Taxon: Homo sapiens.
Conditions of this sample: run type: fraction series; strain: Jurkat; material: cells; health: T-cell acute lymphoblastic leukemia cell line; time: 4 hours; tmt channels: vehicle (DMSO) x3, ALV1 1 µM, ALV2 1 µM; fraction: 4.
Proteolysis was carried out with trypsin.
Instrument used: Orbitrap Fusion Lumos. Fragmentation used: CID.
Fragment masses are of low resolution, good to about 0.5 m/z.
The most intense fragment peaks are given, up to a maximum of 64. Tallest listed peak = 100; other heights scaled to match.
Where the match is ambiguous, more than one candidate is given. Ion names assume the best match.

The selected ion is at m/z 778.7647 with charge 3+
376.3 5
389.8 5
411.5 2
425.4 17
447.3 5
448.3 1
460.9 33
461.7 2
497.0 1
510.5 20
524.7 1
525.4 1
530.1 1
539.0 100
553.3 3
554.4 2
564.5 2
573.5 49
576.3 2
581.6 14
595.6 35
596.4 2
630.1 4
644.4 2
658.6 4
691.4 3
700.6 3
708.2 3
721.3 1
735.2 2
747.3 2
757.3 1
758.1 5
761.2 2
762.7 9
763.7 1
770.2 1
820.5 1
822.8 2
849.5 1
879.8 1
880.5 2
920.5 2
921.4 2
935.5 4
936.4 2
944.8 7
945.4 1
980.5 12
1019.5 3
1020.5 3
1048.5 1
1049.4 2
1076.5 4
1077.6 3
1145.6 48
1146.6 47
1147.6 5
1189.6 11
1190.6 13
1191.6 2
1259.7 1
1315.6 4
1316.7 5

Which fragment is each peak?
376.3: y1
447.3: y2
691.4: y4
1145.6: y8
573.5: y8^2
1315.6: y10
658.6: y10^2
553.3: b3
389.8: b6^2
425.4: b7^2
920.5: b8
460.9: b8^2
1019.5: b9
510.5: b9^2
1076.5: b10
539.0: b10^2
1189.6: b11
595.6: b11^2
700.6: b13^2
758.1: b14^2
980.5: b18^2
1077.6: b10 iso1

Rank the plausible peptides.
[TMT6plex]-HVSPAGAAVGIPLS[Formyl]EDEAK[TMT6plex]
Probability correct: 0.90

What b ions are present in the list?
b3, b6, b7, b8, b9, b10, b11, b13, b14 and b18.

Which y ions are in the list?
y1, y2, y4, y8 and y10.